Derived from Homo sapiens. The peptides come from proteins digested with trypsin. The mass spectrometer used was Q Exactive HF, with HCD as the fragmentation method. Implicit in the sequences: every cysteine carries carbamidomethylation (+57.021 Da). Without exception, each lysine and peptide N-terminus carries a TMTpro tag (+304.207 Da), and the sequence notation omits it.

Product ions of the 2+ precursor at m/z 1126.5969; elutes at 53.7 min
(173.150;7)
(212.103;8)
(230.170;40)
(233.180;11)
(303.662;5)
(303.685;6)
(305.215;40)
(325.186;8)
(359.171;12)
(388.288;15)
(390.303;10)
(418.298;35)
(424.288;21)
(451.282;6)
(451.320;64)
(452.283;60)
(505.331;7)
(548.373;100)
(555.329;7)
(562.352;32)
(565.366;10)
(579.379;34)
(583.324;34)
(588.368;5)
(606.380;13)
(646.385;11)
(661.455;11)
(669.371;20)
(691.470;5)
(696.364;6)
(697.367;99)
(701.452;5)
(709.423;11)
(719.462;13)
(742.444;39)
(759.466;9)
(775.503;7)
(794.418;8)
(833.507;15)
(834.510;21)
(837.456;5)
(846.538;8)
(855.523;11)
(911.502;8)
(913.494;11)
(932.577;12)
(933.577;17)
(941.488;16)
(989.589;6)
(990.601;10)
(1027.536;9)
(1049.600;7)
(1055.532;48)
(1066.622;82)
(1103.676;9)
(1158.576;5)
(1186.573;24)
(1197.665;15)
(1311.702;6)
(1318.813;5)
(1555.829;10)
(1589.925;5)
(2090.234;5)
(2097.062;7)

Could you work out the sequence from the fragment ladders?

With m/z 1126.5969 and charge 2+, the precursor has a neutral mass of 2251.179 Da.

y ladder, starting at 19.018 for water plus a proton, read from the C-terminus:
y1 451.320: +432.302 = K(+304.21)
y2 579.379: +128.059 = Q
y3 742.444: +163.065 = Y
y4 855.523: +113.079 = L/I
y6 1066.622: +211.099 = possibly N + P (order not shown)
y7 1197.665: +131.043 = M
y8 1311.702: +114.037 = N
y10 1555.829: +244.127 = possibly F + P, or L/I + M (order not shown)
Remaining mass between the last y ion and MH+: 696.36 = residues not identified by this step

For the b series, read from the N-terminus and start from a proton (1.007):
b1 452.283: +451.276 = F with the terminal +304.21
b2 583.324: +131.041 = M
b3 697.367: +114.043 = N
b4 794.418: +97.051 = P
b5 941.488: +147.070 = F
b6 1055.532: +114.044 = N
b7 1186.573: +131.041 = M

What the steps support is FMNPFNM[gap 211.099]LYQK; they leave the rest open. Mass does not tell L from I, so L stands for either.

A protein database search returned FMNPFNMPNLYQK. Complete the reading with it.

211.099: PN, 211.096 by calculation
The peptide's calculated mass is 2251.178 Da.

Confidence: secure
Ion assignments: 451.320 -> y1; 579.379 -> y2; 742.444 -> y3; 855.523 -> y4; 1066.622 -> y6; 1197.665 -> y7; 1311.702 -> y8; 1555.829 -> y10; 452.283 -> b1; 583.324 -> b2; 697.367 -> b3; 794.418 -> b4; 941.488 -> b5; 1055.532 -> b6; 1186.573 -> b7; 562.352 -> y2-NH3; 1049.600 -> y6-NH3; 424.288 -> a1; 555.329 -> a2; 669.371 -> a3; 913.494 -> a5; 1027.536 -> a6; 1158.576 -> a7; 212.103 -> internal-NP; 325.186 -> internal-PNL; 359.171 -> internal-NPF; 305.215 -> intact tag